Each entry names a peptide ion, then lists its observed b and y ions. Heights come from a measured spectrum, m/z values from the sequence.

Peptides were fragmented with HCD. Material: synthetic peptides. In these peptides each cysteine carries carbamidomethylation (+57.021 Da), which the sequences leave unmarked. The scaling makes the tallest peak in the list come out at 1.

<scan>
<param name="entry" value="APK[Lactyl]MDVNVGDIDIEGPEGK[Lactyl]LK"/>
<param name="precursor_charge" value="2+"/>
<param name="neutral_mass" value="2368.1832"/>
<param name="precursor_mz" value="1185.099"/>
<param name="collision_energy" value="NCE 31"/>
<x>1869.944 1754.917 1655.849 1569.746 1442.737 1440.704 1385.716 1157.605 1149.580 1112.046 1055.504 1042.578 929.494 927.460 828.392 800.451 743.430 664.314 615.281 517.334 500.254 460.313 369.213 260.197 169.097 147.113</x>
<height>0.01 0.05 0.16 0.12 0.49 0.13 0.04 0.28 0.11 0.11 0.09 0.57 0.36 0.22 0.35 0.65 0.04 0.04 0.50 0.13 0.39 0.04 1.00 0.20 0.29 0.28</height>
<annotation>"y17" "y16" "y15" "b14" "y13" "b13" "y12" "y10" "y20(2+)" "b20(2+)" "b19(2+)" "y9" "y8" "b8" "b7" "y7" "y6" "b12(2+)" "b5" "y4" "b4" "y3" "b3" "y2" "b2" "y1"</annotation>
</scan>

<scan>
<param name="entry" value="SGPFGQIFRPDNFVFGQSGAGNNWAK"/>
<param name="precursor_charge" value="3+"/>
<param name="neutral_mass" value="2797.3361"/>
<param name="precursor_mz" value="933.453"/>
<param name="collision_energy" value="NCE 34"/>
<x>1808.835 1766.865 1709.844 1596.755 1562.775 1463.707 1335.644 1316.638 1279.122 1236.576 1205.588 1202.595 1198.064 1177.077 1113.048 1089.507 1056.506 1032.486 990.516 982.972 904.427 834.414 817.395 781.891 760.374 732.357 689.337 687.346 658.823 632.315 574.262 544.288 518.272 446.203 404.229 389.182 242.114 218.150 147.113 145.061</x>
<height>0.04 0.06 0.07 0.07 0.25 0.25 0.13 0.20 0.05 0.96 0.26 0.25 0.05 0.05 0.13 0.88 0.14 0.11 0.70 0.06 1.00 0.07 0.77 0.04 0.23 0.28 0.55 0.17 0.14 0.13 0.16 0.04 0.24 0.26 0.32 0.09 0.41 0.26 0.17 0.05</height>
<annotation>"y17" "b16" "b15" "y15" "b14" "b13" "y13" "b12" "y23(2+)" "y12" "y22(2+)" "b11" "b23(2+)" "y21(2+)" "y20(2+)" "y11" "y19(2+)" "y10" "b9" "y18(2+)" "y9" "b8" "y8" "b14(2+)" "y7" "b13(2+)" "y6" "b7" "b12(2+)" "y5" "b6" "b10(2+)" "y4" "b5" "y3" "b4" "b3" "y2" "y1" "b2"</annotation>
</scan>

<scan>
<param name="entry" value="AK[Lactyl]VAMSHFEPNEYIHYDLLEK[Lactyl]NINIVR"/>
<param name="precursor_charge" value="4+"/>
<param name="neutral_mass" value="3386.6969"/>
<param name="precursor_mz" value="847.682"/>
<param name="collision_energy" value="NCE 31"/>
<x>1698.917 1561.858 1413.647 1398.795 1330.639 1296.161 1283.768 1230.581 1170.684 1170.561 1166.059 1158.105 1109.579 1073.508 1057.600 1052.975 1052.557 1039.522 1006.499 988.036 944.466 939.140 928.557 913.930 797.397 788.859 728.441 702.319 660.339 614.398 573.307 529.304 526.242 501.314 464.782 442.266 387.271 371.229 274.187 272.160 175.119</x>
<height>0.03 0.10 0.04 0.17 0.04 0.25 0.07 0.10 0.07 0.04 0.24 0.32 0.05 0.08 0.21 0.06 0.01 0.21 0.07 0.03 0.02 0.08 0.29 0.04 0.08 0.02 0.59 0.19 0.03 0.21 0.02 0.03 0.01 0.45 0.07 0.01 0.15 0.10 0.14 1.00 0.26</height>
<annotation>"y13" "y12" "b12" "y11" "b21(2+)" "y20(2+)" "y10" "b20(2+)" "y9" "b10" "b19(2+)" "y18(2+)" "y17(2+)" "b9" "y8" "b17(2+)" "y16(2+)" "y25(3+)" "y24(3+)" "y15(2+)" "b8" "y22(3+)" "y7" "b15(2+)" "b7" "b13(2+)" "y6" "b17(3+)" "b6" "y5" "b5" "y8(2+)" "b13(3+)" "y4" "y7(2+)" "b4" "y3" "b3" "y2" "b2" "y1"</annotation>
</scan>

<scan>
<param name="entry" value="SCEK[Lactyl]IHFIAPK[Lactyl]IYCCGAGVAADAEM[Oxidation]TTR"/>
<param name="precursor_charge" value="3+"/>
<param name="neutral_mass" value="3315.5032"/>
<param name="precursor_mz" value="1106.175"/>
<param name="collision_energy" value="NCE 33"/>
<x>1370.648 1265.579 1208.558 1137.521 1080.499 1031.456 981.431 974.440 910.393 839.356 724.329 653.292 524.250 377.214 175.119</x>
<height>0.13 0.28 0.17 0.71 0.38 0.76 0.95 1.00 0.37 0.26 0.23 0.10 0.11 0.14 0.38</height>
<annotation>"y24(2+)" "y13" "y12" "y11" "y10" "y18(2+)" "y9" "b7" "y8" "y7" "y6" "y5" "y4" "y3" "y1"</annotation>
</scan>

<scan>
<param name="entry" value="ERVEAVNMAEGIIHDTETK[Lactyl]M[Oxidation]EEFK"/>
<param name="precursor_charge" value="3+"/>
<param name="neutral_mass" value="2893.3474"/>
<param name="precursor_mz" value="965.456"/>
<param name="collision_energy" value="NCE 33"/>
<x>1482.642 1412.720 1345.583 1301.094 1299.636 1230.556 1186.552 1129.531 1129.508 1098.534 1000.488 1000.466 998.476 947.952 947.941 929.451 883.431 883.419 832.907 798.410 775.393 741.824 684.367 593.780 565.269 565.258 514.262 500.748 465.229 399.709 294.181 147.113</x>
<height>0.33 0.99 0.50 0.30 0.74 0.30 1.00 0.42 0.42 0.36 0.25 0.25 0.30 0.30 0.30 0.24 0.20 0.20 0.37 0.38 0.26 0.45 0.25 0.30 0.17 0.17 0.15 0.18 0.33 0.14 0.55 0.27</height>
<annotation>"y11" "b13" "y10" "b22(2+)" "b12" "y9" "b11" "b10" "y8" "b19(2+)" "b9" "y7" "b18(2+)" "b17(2+)" "y15(2+)" "b8" "b16(2+)" "y14(2+)" "b15(2+)" "b7" "b14(2+)" "y11(2+)" "b6" "b11(2+)" "b10(2+)" "y8(2+)" "b4" "b9(2+)" "b8(2+)" "b7(2+)" "y2" "y1"</annotation>
</scan>

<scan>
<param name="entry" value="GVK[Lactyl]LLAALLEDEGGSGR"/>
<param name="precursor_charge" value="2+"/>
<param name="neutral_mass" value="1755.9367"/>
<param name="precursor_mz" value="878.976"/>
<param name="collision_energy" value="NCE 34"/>
<x>1600.854 1400.738 1287.654 1174.570 1103.533 1032.496 919.412 838.540 806.328 725.456 677.285 654.419 583.381 562.258 470.297 433.215 376.194 357.213 319.172 232.140 175.119 157.097</x>
<height>0.03 0.35 0.66 0.97 0.68 0.50 0.59 0.05 0.37 0.11 0.28 0.07 0.07 0.52 0.24 0.28 0.05 1.00 0.04 0.06 0.19 0.08</height>
<annotation>"y15" "y14" "y13" "y12" "y11" "y10" "y9" "b8" "y8" "b7" "y7" "b6" "b5" "y6" "b4" "y5" "y4" "b3" "y3" "y2" "y1" "b2"</annotation>
</scan>